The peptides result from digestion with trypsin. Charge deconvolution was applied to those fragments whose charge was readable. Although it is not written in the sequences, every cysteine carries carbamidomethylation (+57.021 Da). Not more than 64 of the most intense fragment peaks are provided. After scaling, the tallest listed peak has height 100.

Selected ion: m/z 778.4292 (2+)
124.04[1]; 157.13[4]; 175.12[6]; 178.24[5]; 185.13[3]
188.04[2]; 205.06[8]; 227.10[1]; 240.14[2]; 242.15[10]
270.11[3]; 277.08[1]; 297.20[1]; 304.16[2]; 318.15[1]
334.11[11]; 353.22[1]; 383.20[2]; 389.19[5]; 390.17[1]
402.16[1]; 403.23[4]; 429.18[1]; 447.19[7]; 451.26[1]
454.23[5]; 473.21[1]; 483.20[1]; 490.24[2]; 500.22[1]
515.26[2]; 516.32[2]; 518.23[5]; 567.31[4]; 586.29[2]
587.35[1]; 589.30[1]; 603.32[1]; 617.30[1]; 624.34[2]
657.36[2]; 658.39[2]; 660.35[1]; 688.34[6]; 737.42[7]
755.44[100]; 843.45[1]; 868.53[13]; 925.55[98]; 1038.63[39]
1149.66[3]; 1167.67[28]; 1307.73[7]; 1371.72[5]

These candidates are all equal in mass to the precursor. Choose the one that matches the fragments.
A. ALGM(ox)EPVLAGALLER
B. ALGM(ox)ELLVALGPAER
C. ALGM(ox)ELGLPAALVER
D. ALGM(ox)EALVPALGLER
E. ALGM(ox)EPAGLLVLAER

Answer: C
Matched b and y ions per candidate: 10 for A, 11 for B, 17 for C, 12 for D and 10 for E.

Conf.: 99%
Matched peaks:
ion	m/z
y7	755.44
y9	925.55
y10	1038.63
y11	1167.67
y8	868.53
GM(ox)E internal	334.11
b3	242.15
GM(ox) internal	205.06
y13-64	1307.73
y7-18	737.42
LGM(ox)E internal	447.19
b7	688.34
y1	175.12
b5	518.23
b4	389.19
b5-64	454.23
y13	1371.72
y3	403.23
a2	157.13
b6-64	567.31
b2	185.13
y11-18	1149.66
y2	304.16
y4	516.32
a5	490.24
y6	658.39
b7-64	624.34
PAA internal	240.14
M(ox)E internal	277.08
M(ox)EL internal	390.17
LPAA internal	353.22
b5-18	500.22
LGM(ox) internal	318.15
y5	587.35